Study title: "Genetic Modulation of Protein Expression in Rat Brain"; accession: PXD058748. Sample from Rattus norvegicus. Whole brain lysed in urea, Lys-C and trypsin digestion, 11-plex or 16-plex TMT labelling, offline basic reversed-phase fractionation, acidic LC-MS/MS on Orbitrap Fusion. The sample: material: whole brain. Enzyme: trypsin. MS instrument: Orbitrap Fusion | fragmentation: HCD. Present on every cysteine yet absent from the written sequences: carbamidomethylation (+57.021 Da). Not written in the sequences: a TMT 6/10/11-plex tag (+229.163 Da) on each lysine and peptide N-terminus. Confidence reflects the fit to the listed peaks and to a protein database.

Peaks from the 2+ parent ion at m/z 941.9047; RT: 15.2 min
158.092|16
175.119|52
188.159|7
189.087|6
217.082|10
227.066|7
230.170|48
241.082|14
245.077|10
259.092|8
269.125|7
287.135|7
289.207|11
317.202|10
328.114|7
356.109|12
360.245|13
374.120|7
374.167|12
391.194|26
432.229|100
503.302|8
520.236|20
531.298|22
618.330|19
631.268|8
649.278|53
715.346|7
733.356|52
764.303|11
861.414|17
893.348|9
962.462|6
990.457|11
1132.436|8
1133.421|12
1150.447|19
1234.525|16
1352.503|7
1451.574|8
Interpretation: SDVSDQEEDEESER (0.99)
Modifications: only the fixed ones | Chemical formula: C70[13C]4H116N19[15N]O37 | Precursor mass error: +1.8 ppm | Share of listed intensity explained: 95% | Bonds covered: 12 of 13 | Measured neutral mass: 1881.795 Da
Fragment annotation:
175.119  y(1)
391.194  y(3)
520.236  y(4)
649.278  y(5)
764.303  y(6)
893.348  y(7)
1150.447  y(9)
1352.503  y(11)
1451.574  y(12)
317.202  b(1)
432.229  b(2)
531.298  b(3)
618.330  b(4)
733.356  b(5)
861.414  b(6)
990.457  b(7)
1234.525  b(9)
158.092  y(1)-17
287.135  y(2)-17
374.167  y(3)-17
631.268  y(5)-18
1132.436  y(9)-18
1133.421  y(9)-17
715.346  b(5)-18
289.207  a(1)
503.302  a(3)
962.462  a(7)
189.087  int(ES-28)
217.082  int(ES)
227.066  int(ED-18)
241.082  int(EE-18)
245.077  int(ED)
259.092  int(EE)
356.109  int(EED-18)
374.120  int(EED)
230.170  tag ion